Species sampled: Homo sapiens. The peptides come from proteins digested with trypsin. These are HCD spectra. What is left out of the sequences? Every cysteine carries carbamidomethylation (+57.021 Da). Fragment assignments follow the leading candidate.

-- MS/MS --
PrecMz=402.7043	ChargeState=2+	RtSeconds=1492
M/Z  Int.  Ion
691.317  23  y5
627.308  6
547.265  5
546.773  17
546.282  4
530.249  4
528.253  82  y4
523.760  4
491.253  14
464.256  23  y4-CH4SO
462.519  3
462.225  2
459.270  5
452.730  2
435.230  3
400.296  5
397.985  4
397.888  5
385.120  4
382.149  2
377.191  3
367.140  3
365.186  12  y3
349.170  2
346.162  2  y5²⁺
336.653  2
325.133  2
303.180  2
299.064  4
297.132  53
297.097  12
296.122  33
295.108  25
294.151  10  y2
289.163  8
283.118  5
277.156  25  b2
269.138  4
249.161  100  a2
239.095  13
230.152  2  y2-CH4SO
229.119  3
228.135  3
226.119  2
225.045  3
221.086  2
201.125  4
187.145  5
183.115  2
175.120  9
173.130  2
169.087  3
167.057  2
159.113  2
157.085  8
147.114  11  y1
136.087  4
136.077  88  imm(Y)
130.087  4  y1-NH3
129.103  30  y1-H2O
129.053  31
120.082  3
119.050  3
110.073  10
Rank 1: LYYAM(ox)K [firm, 98%]
Calculated monoisotopic mass: 803.3888 Da
Share of listed intensity explained: 53%
Backbone bonds with an ion: 5 of 5
Precursor neutral mass: 803.394 Da